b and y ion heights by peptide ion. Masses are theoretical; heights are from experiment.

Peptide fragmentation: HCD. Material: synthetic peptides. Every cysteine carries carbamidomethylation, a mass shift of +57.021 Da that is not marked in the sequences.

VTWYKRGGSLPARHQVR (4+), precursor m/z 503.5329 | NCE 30
* pk 175.119 3 [y1]
* pk 201.123 6 [b2]
* pk 432.252 2 [y7 2+]
* pk 445.257 2 [y12 3+]
* pk 474.756 1 [b8 2+]
* pk 487.955 4 [y13 3+]
* pk 539.305 1 [y4]
* pk 542.310 32 [y14 3+]
* pk 589.331 3 [y11 2+]
* pk 604.336 100 [y15 3+]
* pk 623.341 2 [b11 2+]
* pk 638.019 86 [y16 3+]

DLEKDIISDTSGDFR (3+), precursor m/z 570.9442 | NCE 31
* pk 175.119 14 [y1]
* pk 229.118 19 [b2]
* pk 291.138 5 [y5 2+]
* pk 322.187 90 [y2]
* pk 341.661 6 [y6 2+]
* pk 358.161 7 [b3]
* pk 414.229 1 [b7 2+]
* pk 437.214 7 [y3]
* pk 457.745 4 [b8 2+]
* pk 486.256 9 [b4]
* pk 494.236 49 [y4]
* pk 515.259 1 [b9 2+]
* pk 565.782 4 [b10 2+]
* pk 581.268 77 [y5]
* pk 601.283 35 [b5]
* pk 677.336 2 [y12 2+]
* pk 682.315 49 [y6]
* pk 714.367 100 [b6]
* pk 741.857 2 [y13 2+]
* pk 797.342 23 [y7]
* pk 827.451 20 [b7]
* pk 884.374 53 [y8]
* pk 914.483 3 [b8]
* pk 997.458 3 [y9]
* pk 1029.510 9 [b9]

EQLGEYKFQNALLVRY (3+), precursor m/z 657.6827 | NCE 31
* pk 258.108 67 [b2]
* pk 275.671 3 [y4 2+]
* pk 332.213 2 [y5 2+]
* pk 338.182 27 [y2]
* pk 371.193 8 [b3]
* pk 437.251 42 [y3]
* pk 550.335 86 [y4]
* pk 626.364 36 [y10 2+]
* pk 663.419 78 [y5]
* pk 707.896 52 [y11 2+]
* pk 734.456 32 [y6]
* pk 772.417 11 [y12 2+]
* pk 800.928 100 [y13 2+]
* pk 848.499 49 [y7]
* pk 857.470 77 [y14 2+]
* pk 976.557 31 [y8]
* pk 1123.626 51 [y9]
* pk 1251.721 7 [y10]

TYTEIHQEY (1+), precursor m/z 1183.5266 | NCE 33
* pk 182.081 13 [y1]
* pk 265.118 24 [b2]
* pk 366.166 11 [b3]
* pk 439.182 10 [y3]
* pk 495.209 51 [b4]
* pk 576.241 100 [y4]
* pk 608.293 18 [b5]
* pk 689.325 13 [y5]
* pk 745.352 49 [b6]
* pk 818.368 4 [y6]
* pk 873.410 36 [b7]
* pk 919.416 7 [y7]
* pk 1002.453 21 [b8]

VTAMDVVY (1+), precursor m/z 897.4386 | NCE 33
* pk 182.081 5 [y1]
* pk 201.123 28 [b2]
* pk 272.160 18 [b3]
* pk 281.150 9 [y2]
* pk 403.201 11 [b4]
* pk 518.228 100 [b5]
* pk 617.296 39 [b6]
* pk 716.365 8 [b7]

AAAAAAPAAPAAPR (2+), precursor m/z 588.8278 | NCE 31
* pk 143.081 7 [b2]
* pk 175.119 2 [y1]
* pk 214.119 24 [b3]
* pk 272.172 3 [y2]
* pk 285.156 28 [b4]
* pk 356.193 38 [b5]
* pk 375.716 9 [y8 2+]
* pk 411.235 1 [y9 2+]
* pk 427.230 11 [b6]
* pk 511.299 10 [y5]
* pk 524.283 1 [b7]
* pk 582.336 3 [y6]
* pk 653.373 3 [y7]
* pk 750.426 100 [y8]
* pk 821.463 21 [y9]
* pk 892.500 13 [y10]
* pk 963.537 3 [y11]

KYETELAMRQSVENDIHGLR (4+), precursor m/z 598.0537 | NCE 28
* pk 241.645 67 [y4 2+]
* pk 298.187 100 [y5 2+]
* pk 345.224 50 [y3]
* pk 482.283 83 [y4]
* pk 580.305 33 [y15 3+]
* pk 657.002 33 [y17 3+]
* pk 700.016 50 [y18 3+]
* pk 718.864 17 [b12 2+]
* pk 754.371 83 [y19 3+]
* pk 783.385 33 [b13 2+]
* pk 813.412 17 [y14 2+]
* pk 897.920 100 [b15 2+]
* pk 985.000 33 [y17 2+]

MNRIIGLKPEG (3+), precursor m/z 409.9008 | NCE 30
* pk 201.600 7 [b3 2+]
* pk 205.082 4 [y2]
* pk 246.091 1 [b2]
* pk 258.142 5 [b4 2+]
* pk 302.135 100 [y3]
* pk 402.192 43 [b3]
* pk 430.230 19 [y4]
* pk 491.806 5 [y9 2+]
* pk 515.276 37 [b4]
* pk 543.314 2 [y5]
* pk 548.827 32 [y10 2+]
* pk 600.335 26 [y6]
* pk 628.360 2 [b5]
* pk 713.419 4 [y7]
* pk 798.465 2 [b7]